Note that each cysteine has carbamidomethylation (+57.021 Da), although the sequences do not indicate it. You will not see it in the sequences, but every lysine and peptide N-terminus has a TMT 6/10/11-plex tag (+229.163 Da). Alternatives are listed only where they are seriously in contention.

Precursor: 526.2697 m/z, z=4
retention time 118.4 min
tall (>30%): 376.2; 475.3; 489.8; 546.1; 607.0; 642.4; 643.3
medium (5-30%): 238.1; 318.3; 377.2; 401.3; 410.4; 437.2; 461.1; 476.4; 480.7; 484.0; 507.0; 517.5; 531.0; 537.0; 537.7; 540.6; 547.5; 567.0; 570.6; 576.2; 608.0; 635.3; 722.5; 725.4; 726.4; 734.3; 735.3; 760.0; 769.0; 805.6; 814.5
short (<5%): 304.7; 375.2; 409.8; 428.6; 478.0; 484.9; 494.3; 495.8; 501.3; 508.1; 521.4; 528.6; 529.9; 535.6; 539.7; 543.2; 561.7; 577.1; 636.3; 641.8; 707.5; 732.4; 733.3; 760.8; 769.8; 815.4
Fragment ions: y1 (376.2), y2 (475.3), y3 (635.3), y3^2+ (318.3), y4 (722.5), y5^2+ (410.4), b4 (707.5), b7^2+ (607.0), b8^2+ (642.4), b10^2+ (734.3), b11^2+ (814.5), b10-H2O^2+ (725.4), y1 isotope (377.2), y2 isotope (476.4)
First choice: LHQVY[Phospho]FDAPSCVK [almost certain]
Molecular formula: C87[13C]8H147N20[15N]2O27PS
Calculated monoisotopic mass: 2101.0473 Da
Cleavages seen: 7 of 12
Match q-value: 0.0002
Protein: Synaptophysin (Syp, Q62277)
Position in protein: 77-89
Neutral mass: 2101.050 Da

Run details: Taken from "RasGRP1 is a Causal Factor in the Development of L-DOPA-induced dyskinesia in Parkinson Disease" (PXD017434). The biological material was derived from Mus musculus. The study asks how striatal RasGRP1 contributes to L-DOPA-induced dyskinesia in a 6-hydroxydopamine lesioned mouse model of Parkinson disease. Striatum from wild type and RasGRP1 knockout mice treated with L-DOPA was analysed by TMT-labelled phosphoproteomics, with both genotypes multiplexed in each plex. Conditions of this sample: material: striatum; treatment: L-DOPA; extract: phosphopeptide enrichment (Fe-NTA). The proteins had been digested by trypsin. Run on Orbitrap Fusion, fragmented with CID. Expect fragment mass errors of up to 0.5 m/z.